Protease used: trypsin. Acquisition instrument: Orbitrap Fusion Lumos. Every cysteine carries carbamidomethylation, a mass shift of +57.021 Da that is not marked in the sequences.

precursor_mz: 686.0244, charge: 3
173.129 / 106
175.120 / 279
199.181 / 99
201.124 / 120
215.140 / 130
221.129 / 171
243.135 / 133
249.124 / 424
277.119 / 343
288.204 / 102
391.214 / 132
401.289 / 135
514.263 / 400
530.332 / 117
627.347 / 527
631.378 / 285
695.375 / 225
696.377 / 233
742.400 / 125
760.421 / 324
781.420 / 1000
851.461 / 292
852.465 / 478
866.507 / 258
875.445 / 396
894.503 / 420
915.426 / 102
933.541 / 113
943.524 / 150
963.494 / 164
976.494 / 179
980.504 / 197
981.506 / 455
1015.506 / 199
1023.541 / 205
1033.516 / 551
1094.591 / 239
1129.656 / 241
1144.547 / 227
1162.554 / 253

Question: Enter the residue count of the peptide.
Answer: Its length is 18 residues.

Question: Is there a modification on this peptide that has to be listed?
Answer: Modifications to report: none.

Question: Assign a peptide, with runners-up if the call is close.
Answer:
* IREDLPGLEGTDETELIR | 99%

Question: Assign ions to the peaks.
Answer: 175.120: y1+, 215.140: internal-LE-CO, 243.135: internal-LE, 249.124: b4-NH3++, 288.204: y2+, 391.214: b7++, 401.289: y3+, 514.263: b4+, 530.332: y4+, 627.347: b5+, 631.378: y5+, 742.400: y6-H2O+, 760.421: y6+, 781.420: b7+, 866.507: a8+, 875.445: y7+, 894.503: b8+, 976.494: y8+, 1015.506: y9-H2O+, 1023.541: b9+, 1033.516: y9+, 1144.547: y10-H2O+, 1162.554: y10+

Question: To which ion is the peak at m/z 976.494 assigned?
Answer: mz=976.494; ion=y8+; description=the last 8 residues (TDETELIR), charge 1+